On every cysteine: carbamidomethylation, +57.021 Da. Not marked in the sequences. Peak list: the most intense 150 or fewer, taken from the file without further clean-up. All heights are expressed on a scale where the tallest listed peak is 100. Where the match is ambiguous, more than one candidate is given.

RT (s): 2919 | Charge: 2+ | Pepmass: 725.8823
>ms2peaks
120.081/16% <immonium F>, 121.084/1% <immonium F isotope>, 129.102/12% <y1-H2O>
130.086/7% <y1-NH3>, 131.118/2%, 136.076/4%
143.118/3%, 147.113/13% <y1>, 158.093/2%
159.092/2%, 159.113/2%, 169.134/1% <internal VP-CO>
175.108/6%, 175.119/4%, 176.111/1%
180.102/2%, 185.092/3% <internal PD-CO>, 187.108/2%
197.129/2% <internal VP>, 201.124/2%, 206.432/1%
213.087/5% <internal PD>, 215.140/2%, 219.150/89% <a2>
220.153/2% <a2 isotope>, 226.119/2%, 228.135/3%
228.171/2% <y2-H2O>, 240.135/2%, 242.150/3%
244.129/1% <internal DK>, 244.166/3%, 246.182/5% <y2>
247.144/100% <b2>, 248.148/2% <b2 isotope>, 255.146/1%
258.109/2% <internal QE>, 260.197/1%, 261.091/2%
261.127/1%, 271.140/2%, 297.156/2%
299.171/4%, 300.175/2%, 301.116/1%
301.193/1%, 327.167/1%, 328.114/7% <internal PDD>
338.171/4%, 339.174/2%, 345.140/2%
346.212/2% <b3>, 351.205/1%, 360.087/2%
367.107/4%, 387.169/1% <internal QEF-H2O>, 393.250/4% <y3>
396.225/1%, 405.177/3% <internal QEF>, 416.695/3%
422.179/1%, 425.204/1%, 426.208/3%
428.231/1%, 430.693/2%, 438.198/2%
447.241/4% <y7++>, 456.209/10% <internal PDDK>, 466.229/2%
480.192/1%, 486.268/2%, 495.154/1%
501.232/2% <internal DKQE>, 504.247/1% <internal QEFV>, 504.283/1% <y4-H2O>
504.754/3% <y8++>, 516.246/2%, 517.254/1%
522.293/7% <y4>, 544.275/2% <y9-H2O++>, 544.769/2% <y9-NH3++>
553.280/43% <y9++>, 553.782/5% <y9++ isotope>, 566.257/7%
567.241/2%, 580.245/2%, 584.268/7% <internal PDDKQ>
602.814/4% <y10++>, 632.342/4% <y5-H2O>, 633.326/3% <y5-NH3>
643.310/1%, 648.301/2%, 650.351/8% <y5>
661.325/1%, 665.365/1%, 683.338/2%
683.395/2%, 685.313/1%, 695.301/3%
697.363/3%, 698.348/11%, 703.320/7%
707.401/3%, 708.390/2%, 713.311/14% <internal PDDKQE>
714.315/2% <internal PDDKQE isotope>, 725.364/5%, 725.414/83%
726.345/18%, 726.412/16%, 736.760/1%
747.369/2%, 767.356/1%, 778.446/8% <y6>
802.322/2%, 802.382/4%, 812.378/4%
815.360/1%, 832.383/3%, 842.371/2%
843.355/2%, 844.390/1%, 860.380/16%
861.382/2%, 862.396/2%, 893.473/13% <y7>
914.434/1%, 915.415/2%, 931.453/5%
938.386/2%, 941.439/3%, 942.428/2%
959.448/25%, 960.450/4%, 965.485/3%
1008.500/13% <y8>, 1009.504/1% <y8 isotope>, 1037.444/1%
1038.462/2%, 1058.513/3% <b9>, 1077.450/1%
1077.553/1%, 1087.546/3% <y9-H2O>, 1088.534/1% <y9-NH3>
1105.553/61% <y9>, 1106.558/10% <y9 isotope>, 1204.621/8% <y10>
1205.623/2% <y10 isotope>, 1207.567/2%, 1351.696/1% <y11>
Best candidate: VFVPDDKQEFVK (0.99)
PTMs: none | Calculated monoisotopic mass: 1449.7504 Da | Precursor mass error: -0.2 ppm | Bonds covered: 11 of 11 | From protein: Myosin-7 (MYH7, P12883) | Protein's organism: Homo sapiens | Neutral mass: 1449.750 Da | Order not fixed by the main ion series: none

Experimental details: The sample material stems from Homo sapiens. Conditions of this sample: clinical group: histologically normal; time: fetal; material: heart; extract: basic reversed-phase peptide fractionation; method: basic reversed-phase fractionation, LTQ Orbitrap Elite; fraction: 10. The technique used to fragment the peptides was HCD.